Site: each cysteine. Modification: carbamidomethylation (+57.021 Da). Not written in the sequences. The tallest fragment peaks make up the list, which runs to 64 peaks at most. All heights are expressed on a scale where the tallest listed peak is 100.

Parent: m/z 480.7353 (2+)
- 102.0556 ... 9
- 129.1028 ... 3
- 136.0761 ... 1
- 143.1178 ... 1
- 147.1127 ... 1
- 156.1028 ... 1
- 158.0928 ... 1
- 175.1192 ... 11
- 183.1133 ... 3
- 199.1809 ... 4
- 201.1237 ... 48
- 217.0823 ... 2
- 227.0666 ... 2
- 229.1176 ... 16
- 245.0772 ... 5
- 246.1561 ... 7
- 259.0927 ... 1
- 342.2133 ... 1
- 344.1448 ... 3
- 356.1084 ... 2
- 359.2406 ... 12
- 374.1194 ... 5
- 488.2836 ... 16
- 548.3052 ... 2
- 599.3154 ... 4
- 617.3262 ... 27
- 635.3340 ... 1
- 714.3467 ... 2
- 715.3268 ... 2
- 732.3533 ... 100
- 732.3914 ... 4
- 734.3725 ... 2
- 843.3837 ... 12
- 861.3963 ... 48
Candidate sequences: {"VEDEELAR": 0.99}
Modified residues: none
Molecular formula: C39H65N11O17
Monoisotopic mass: 959.4560 Da
Cleavages seen: 7 of 7
Protein match: Cilia- and flagella-associated protein 36 (Tb10.70.1130, Q38B23)
Location: 361-368
Organism: Trypanosoma brucei
Neutral mass: 959.456 Da
Identified fragments:
102.0556  Imm-E
158.0928  y1-NH3
175.1192  y1
201.1237  a2
217.0823  internal ED-CO
227.0666  internal ED-H2O
229.1176  b2
245.0772  internal ED
246.1561  y2
259.0927  internal EE
342.2133  y3-NH3
344.1448  b3
356.1084  internal EDE-H2O
359.2406  y3
374.1194  internal EDE
488.2836  y4
599.3154  y5-H2O
617.3262  y5
714.3467  y6-H2O
732.3533  y6
843.3837  y7-H2O
861.3963  y7

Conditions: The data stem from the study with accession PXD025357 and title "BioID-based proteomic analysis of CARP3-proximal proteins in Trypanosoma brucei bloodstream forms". This sample is of Trypanosoma brucei origin. Experimental condition: material: cells; time: bloodstream form. Proteins were proteolysed with trypsin. Acquisition was done on Q Exactive. Fragment peaks have been charge-reduced to 1+ wherever their charge could be determined.